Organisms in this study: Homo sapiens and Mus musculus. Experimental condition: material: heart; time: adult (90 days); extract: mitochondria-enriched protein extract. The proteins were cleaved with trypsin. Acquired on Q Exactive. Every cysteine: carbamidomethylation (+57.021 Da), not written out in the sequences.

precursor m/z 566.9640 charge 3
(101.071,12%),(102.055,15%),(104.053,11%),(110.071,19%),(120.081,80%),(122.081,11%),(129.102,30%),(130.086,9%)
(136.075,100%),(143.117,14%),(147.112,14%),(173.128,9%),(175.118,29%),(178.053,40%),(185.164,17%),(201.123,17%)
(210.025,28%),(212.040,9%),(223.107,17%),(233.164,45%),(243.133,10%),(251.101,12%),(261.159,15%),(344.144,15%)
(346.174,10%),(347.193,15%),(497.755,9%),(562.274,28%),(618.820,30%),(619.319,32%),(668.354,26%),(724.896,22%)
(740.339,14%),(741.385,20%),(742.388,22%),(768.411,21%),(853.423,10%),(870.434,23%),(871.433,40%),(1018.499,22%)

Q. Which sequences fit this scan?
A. YSLVLEVSDSGAFRR [99%]

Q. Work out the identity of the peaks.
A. imm E 102.055, imm F 120.081, imm Y 136.075, int(SL-CO) 173.128, y_1 175.118, int(SL) 201.123, a_2 223.107, int(LE) 243.133, b_2 251.101, b_3-H2O 346.174, y_6++ 347.193, y_9++ 497.755, y_10++ 562.274, y_11++ 618.820, y_11++ iso1 619.319, y_12++ 668.354, y_13++ 724.896, y_14++ 768.411

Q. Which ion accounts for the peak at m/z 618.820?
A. The peak at m/z 618.820 belongs to y_11++, i.e. the last 11 residues (LEVSDSGAFRR), charge 2+.